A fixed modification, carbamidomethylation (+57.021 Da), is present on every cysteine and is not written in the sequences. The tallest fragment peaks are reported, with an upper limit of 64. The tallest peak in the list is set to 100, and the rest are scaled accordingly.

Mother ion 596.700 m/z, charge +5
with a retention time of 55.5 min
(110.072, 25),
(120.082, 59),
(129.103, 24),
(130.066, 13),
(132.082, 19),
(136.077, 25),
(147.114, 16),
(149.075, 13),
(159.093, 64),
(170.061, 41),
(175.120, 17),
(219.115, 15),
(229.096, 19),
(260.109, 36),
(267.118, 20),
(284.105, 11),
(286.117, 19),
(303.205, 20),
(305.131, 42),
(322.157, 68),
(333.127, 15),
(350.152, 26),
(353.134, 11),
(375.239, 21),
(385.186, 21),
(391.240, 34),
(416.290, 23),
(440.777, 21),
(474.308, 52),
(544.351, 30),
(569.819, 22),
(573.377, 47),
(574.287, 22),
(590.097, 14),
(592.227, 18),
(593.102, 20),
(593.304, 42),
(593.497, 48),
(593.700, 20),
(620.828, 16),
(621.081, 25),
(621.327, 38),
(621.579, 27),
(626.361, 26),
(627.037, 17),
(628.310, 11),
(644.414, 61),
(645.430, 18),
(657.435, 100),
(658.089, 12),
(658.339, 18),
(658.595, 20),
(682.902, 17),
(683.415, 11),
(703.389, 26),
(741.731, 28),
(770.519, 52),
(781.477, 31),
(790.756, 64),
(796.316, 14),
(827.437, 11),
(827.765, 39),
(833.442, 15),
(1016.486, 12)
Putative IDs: {"WYMQFDDDEKQKLIEEVHAVVTVR picked at isotope +1": "about even", "WYMQFDDDEKQ(deam)KLIEEVHAVVTVR": "less likely", "WYMQ(deam)FDDDEKQKLIEEVHAVVTVR": "less likely"}
From protein: AP-2 complex subunit sigma (AP2S1, P53680)
Location: 19-42
Neutral mass: 2978.464 Da (M+1 peak)
Fragment annotation (first sequence):
- immonium H, 110.072
- immonium F, 120.082
- immonium Y, 136.077
- immonium W, 159.093
- y1, 175.120
- internal-MQ, 260.109
- a2, 322.157
- b2, 350.152
- y3, 375.239
- y7^2, 391.240
- y8^2, 440.777
- y4, 474.308
- y10^2, 569.819
- y5, 573.377
- b4-NH3, 592.227
- precursor-NH3^5, 593.102
- precursor-NH3^5 iso1, 593.304
- y11^2, 626.361
- y6, 644.414
- y12^2, 682.902
- y18^3, 703.389
- y19^3, 741.731
- y7, 781.477
- y20^3, 790.756
- y21^3, 833.442
Probably mixed in: NNGVLFENQLLQIGVK, 3+, precursor 596.00. Ions: y1 147.114, b2 229.096, b3 286.117, y3 303.205, b4 385.186, y4 416.290, y5 544.351, y6 657.435, y7 770.519, b9 1016.486

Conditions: The specimen is from Homo sapiens. The digest was prepared with trypsin. Fragmentation was carried out by HCD.